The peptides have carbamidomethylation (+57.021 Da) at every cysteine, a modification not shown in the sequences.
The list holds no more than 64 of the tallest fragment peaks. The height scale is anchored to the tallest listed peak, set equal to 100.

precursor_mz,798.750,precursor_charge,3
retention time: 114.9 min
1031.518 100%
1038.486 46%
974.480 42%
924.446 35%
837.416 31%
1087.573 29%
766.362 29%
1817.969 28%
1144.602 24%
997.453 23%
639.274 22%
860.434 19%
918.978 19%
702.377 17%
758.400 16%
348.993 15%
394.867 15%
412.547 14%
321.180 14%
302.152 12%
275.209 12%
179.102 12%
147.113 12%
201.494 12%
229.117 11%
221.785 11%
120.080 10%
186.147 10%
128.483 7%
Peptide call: IAQQTFGGLDIVINSAGQM[Oxidation]LSSK [fairly confident, 90%]
Modified residues: oxidation on M19
Cleavages seen: 7 of 22
Source protein: Uncharacterized oxidoreductase SAV2478 (SAV2478, Q99RF5)
Position in protein: 74-96
Species: Staphylococcus aureus
Measured neutral mass: 2393.228 Da
Stretches of unproven order: I1-D10, V12-I13, A16-L20
Peak labels:
m/z 1031.518: b10
m/z 1038.486: y10
m/z 924.446: y9
m/z 837.416: y8
m/z 1087.573: y11-CH4SO
m/z 1144.602: b11
m/z 702.377: y7-CH4SO
m/z 321.180: y3
m/z 147.113: y1
m/z 229.117: LD internal
m/z 120.080: imm(F)

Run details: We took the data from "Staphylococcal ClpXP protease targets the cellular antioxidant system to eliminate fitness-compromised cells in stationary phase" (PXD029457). Origin (species): Staphylococcus aureus. The study asks how Staphylococcus aureus maintains population fitness in stationary phase after growth with excess glucose, proposing that acetate-induced protein damage triggers ClpXP-dependent cell death by degrading antioxidant capacity. Proteomes of a clpP mutant and wild type were compared in stationary phase, with three biological replicates per group. The protein sample was treated with trypsin for digestion. MS instrument: Orbitrap Fusion Lumos.